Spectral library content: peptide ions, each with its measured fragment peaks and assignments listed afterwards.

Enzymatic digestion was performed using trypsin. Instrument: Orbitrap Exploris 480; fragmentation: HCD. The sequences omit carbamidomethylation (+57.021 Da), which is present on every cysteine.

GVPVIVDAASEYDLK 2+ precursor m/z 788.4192
101.071 6
102.055 3 immonium E
110.071 5
120.081 16
129.102 27 a2
130.086 4 y1-17
136.075 7 immonium Y
147.113 16 y1
157.097 10 b2
169.133 75 int. VP-28
173.128 4
175.119 8
185.165 5 int. VI-28
197.128 98 int. VP
211.145 4
213.160 6 int. VI
219.149 7
227.103 4
228.134 4
244.094 4
247.144 4
254.149 20 b3
258.145 9
260.197 12 y2
272.122 11
282.217 3
285.154 4
286.139 30 int. VDA
309.156 4
310.212 56 int. PVI
325.224 7 a4
327.166 4
331.197 17
342.179 4
353.219 15 b4
367.234 12
375.223 7 y3
381.286 8
409.280 20 int. VPVI
419.161 8
433.206 13
438.308 7 a5
446.219 4
466.301 21 b5
524.307 15 int. PVIVD
528.278 4
529.267 3
538.287 11 y4
547.273 5
565.370 7 b6
588.307 6
595.344 5 int. PVIVDA
642.352 4
666.385 5
667.337 5
675.357 4
676.316 10
710.371 44 y13(2+)
732.380 4
754.361 20 y6
760.420 4
771.405 4
774.409 6
777.384 3
779.400 3
817.462 4
825.397 22 y7
851.348 5
855.404 4
887.490 8
889.438 4
889.901 3
893.445 3
896.433 30 y8
900.430 5
917.458 11
918.449 3
964.431 5
1006.527 6
1011.194 5
1011.460 81 y9
1028.505 7
1046.497 41
1061.533 3
1086.575 3
1092.528 3 y10-18
1107.576 4
1110.531 98 y10
1119.599 4
1145.566 24
1158.578 45
1160.551 8
1223.613 100 y11
1224.951 3
1225.636 5
1292.635 23
1322.674 15 y12
1323.696 8
1419.725 14 y13
1420.752 8
Posterior probability: 0.99

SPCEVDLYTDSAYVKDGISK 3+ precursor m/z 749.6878
120.081 22
129.102 31 y1-18
130.065 9
130.086 14 y1-17
131.117 9
133.043 42 immonium C(cam)
136.076 100 immonium Y
138.055 23
147.113 28 y1
157.097 56 a2
157.133 20
159.091 16
175.119 28
185.092 37 b2
185.127 11
201.123 13 int. IS
202.052 9
216.135 10 y2-18
217.081 11 int. TD
217.136 11
219.079 15
234.144 27 y2
244.092 9
244.163 9
246.126 12
250.118 16
262.085 10 int. CE-28
274.122 35
278.112 11
286.102 11
290.081 19 int. CE
303.176 8
308.158 9
325.186 25
329.192 57
345.120 17 b3
387.131 9 int. PCE
387.195 9
391.197 13
404.249 14 y4
455.254 12 y8(2+)
474.163 30 b4
489.256 21
501.248 13
519.275 14 y5
534.289 9 y10(2+)
573.239 17 b5
576.661 11
588.321 10
590.262 20
642.327 12 y12(2+)
645.357 20
647.374 35 y6
657.328 9
688.250 18 b6
717.340 9
721.010 13
723.866 17 y13(2+)
732.365 10
740.358 10
740.858 11
741.347 9
745.410 10
746.443 35 y7
747.432 11
780.396 11 y14(2+)
783.348 12
801.341 30 b7
816.434 11
837.909 23 y15(2+)
838.425 38
887.442 24 y16(2+)
894.987 12
895.473 13
909.501 42 y8
913.497 9
929.406 11
951.970 18 y17(2+)
953.451 9
964.407 12 b8
979.486 10
980.540 22 y9
998.488 12
1031.991 19 y18(2+)
1032.482 26
1036.516 29
1049.438 9
1067.557 19 y10
1108.563 9
1113.433 31
1162.534 11
1171.486 14
1180.502 10
1182.603 22 y11
1226.524 24
1279.598 16
1280.613 21
1283.647 29 y12
1313.632 13
1446.708 9 y13
Posterior probability: 0.99

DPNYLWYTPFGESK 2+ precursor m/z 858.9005
120.081 58 immonium F
129.102 6 y1-18
136.076 8 immonium Y
147.113 8 y1
159.092 6 immonium W
175.119 13
185.092 13 a2
185.165 29
199.181 6
201.124 5
212.103 17 int. PN
213.087 17 b2
213.160 9
219.149 99
228.134 4
229.119 5
230.077 6
234.145 12 y2
247.144 58
250.118 7 int. NY-28
278.113 5 int. NY
299.136 4 a3
309.120 8 b3-18
310.103 5 b3-17
312.157 5
327.130 42 b3
330.166 6
360.228 4
375.166 14 int. PNY
391.198 7 int. NYL
420.208 12 y4
431.191 7 int. PFGE
445.176 6
462.198 34 a4
470.225 7
472.179 4 b4-18
473.165 4 b4-17
475.253 5
484.326 20
488.245 8
490.192 55 b4
557.252 4
558.253 10
575.285 12 a5
586.252 8 b5-17
603.276 45 b5
613.370 5
638.318 5
646.322 6 y6-18
664.330 80 y6
674.329 4 int. PNYLW
714.412 5
714.861 7
720.388 5
744.330 4
747.368 6 y7-18
765.377 48 y7
771.398 7
789.356 15 b6
790.372 5
795.408 5
800.385 4
815.410 4
820.936 5
827.505 9
841.409 5
851.446 4
864.454 20
910.429 6 y8-18
920.996 5
928.441 65 y8
936.998 7
942.526 9
952.434 7
964.504 14
1000.024 9
1029.501 5
1047.532 5
1050.554 8
1053.474 5 b8
1057.555 5
1079.583 15
1096.518 7 y9-18
1108.081 8
1114.520 100 y9
1158.599 6
1164.613 14
1208.626 14
1227.605 63 y10
1289.653 6
1371.693 8
1372.674 7
1390.667 17 y11
1428.716 32
1459.766 7
1504.704 8 y12
1541.789 20
1588.806 6
1727.914 10
1728.884 8
Posterior probability: 0.99

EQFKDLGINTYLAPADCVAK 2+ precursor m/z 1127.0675
120.081 5 immonium F
129.102 18 y1-18
130.086 2 y1-17
147.075 3
147.113 5 y1
175.119 3
218.150 11 y2
240.098 5 b2-18
258.108 15 b2
276.171 16 int. FK
284.123 5 int. PAD
317.218 5 y3
353.143 2
387.165 4 b3-18
391.196 2 int. FKD
405.175 7 b3
444.154 4 int. PADC
452.215 3
477.249 22 y4
515.260 3 b4-18
527.321 6
533.268 3 b4
543.218 6
561.304 2
575.285 3
592.276 6 y5
614.257 8 int. PADCVA
630.287 15 b5-18
632.274 3
648.297 20 b5
660.353 2
663.321 2
674.397 6
685.303 2
703.334 4
727.346 2
733.390 4
742.369 4
743.371 11 b6-18
756.472 5
760.365 100 y7
800.388 4 b7-18
801.380 2 b7-17
813.386 2 y8-18
816.429 4
818.399 6 b7
831.404 48 y8
895.474 2
903.491 3 a8
913.478 7 b8-18
916.469 2 y17-17(2+)
924.983 5 y17(2+)
931.487 13 b8
944.486 23 y9
996.513 2
998.514 5 y18(2+)
999.013 8 y18(2+)+i
999.529 5
1014.520 4
1027.527 2 b9-18
1045.528 5 b9
1089.582 3
1107.548 15 y10
1109.601 25
1110.062 3
1110.589 40
1118.065 22 p-18(2+)
1118.559 37 p-17(2+)
1119.537 6
1129.568 2
1146.578 5 b10
1208.599 15 y11
1236.642 3
1274.603 3
1291.639 3 b11-18
1292.630 3
1293.673 2
1305.624 2 y12-17
1309.647 5 b11
1322.638 33 y12
1323.010 2
1387.706 2
1404.726 4 b12-18
1405.709 5 b12-17
1422.704 10
1424.745 3
1435.726 9 y13
1437.750 2
1458.737 3
1459.711 3
1475.761 9 b13-18
1476.745 9 b13-17
1492.749 34 y14
1493.758 54 b13
1605.840 14 y15
1661.871 2
1703.851 3
1720.865 15 y16
1776.870 5 b16
1849.943 3
Posterior probability: 0.99

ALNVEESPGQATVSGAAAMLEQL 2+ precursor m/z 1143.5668
101.071 11 immonium Q
104.053 9 immonium M
132.102 13 y1
185.129 12 b2
197.129 9
203.085 9 int. AM
214.119 12 int. NV
217.136 9 int. ML-28
240.097 53 int. EQ-18
242.149 77 y2-18
243.133 94 y2-17
245.131 13 int. ML
258.108 26 int. EQ
260.160 100 y2
283.140 10 int. PGQ
299.170 47 b3
343.162 9 int. NVE
354.169 20
358.168 14
370.244 19 a4
371.192 63 y3-18
372.178 25 y3-17
374.174 11 int. MLE
389.203 27 y3
398.240 33 b4
437.215 10
445.209 12 int. AMLE
485.263 9 y4-17
489.212 15
502.300 20
510.259 10 b5-17
516.246 11
527.282 23 b5
536.282 12
540.275 9
554.294 10 int. PGQATV
573.268 9
584.286 9
602.296 17
611.313 12
629.320 12
633.327 25 y5
639.303 15 b6-17
639.823 8
641.326 15
644.303 21
646.286 12
656.324 47 b6
671.316 8
698.341 10
704.369 17 y6
708.321 12
715.360 12 a7
725.343 23 b7-18
726.332 34 b7-17
731.338 24
743.356 63 b7
751.372 8
756.372 21
769.383 17
775.400 11 y7
791.886 17
822.404 8 b8-18
827.406 15
840.420 30 b8
841.406 11
856.425 9
859.401 14
893.442 9
897.434 8 b9
903.457 9 y9
911.453 33
927.457 15
990.490 27 y10
998.487 18
1008.472 10 b10-17
1025.485 34 b10
1042.498 21
1078.519 9 b11-18
1079.509 11 b11-17
1096.525 41 b11
1129.526 10
1155.574 15
1179.561 13 b12-18
1197.576 22 b12
1261.624 8 y13
1278.626 24 b13-18
1279.601 15 b13-17
1284.627 25
1296.650 27 b13
1371.657 11
1383.680 10 b14
1412.674 17
1494.720 8 b16-17
1511.725 14 b16
1543.781 58 y16
1582.766 13 b17
1630.799 13 y17
1653.819 21 b18
1784.852 10 b19
Posterior probability: 0.99

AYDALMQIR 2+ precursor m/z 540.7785
102.054 1
104.053 1 immonium M
110.071 2
120.081 2
129.103 6
136.076 60 immonium Y
147.114 2
157.133 4 int. AL-28
158.092 2 y1-17
159.076 2 int. DA-28
169.134 1
175.119 11 y1
185.129 4 int. AL
186.087 3
187.071 2 int. DA
199.181 2
200.103 1
207.113 93 a2
233.131 3
235.107 25 b2
242.150 1 int. QI
243.134 1
244.164 1
251.102 3 int. YD-28
258.109 2
260.105 1 int. MQ
261.126 1
271.176 3 y2-17
278.148 1
279.097 13 int. YD
288.203 6 y2
297.120 4
298.214 1
299.171 6
300.156 4 int. DAL
303.171 1
315.130 9
350.134 35 b3
357.176 4
371.192 3
373.189 1 int. LMQ
382.208 2
383.192 2
393.176 3 a4
399.232 1 y3-17
400.220 3
410.200 1
411.188 2
412.253 1
416.261 12 y3
418.197 2
421.171 9 b4
428.213 8
431.198 1 int. DALM
444.222 1
448.215 1
488.249 1
489.237 2
496.273 3
506.262 2 a5
513.304 2
530.271 2 y4-17
534.255 2 b5
547.302 44 y4
660.386 36 y5
731.423 41 y6
737.383 1
820.425 3
828.442 2 y7-18
829.431 2 y7-17
846.449 100 y7
881.453 2
895.459 2
896.445 2
1009.524 2
1010.508 1
Posterior probability: 0.99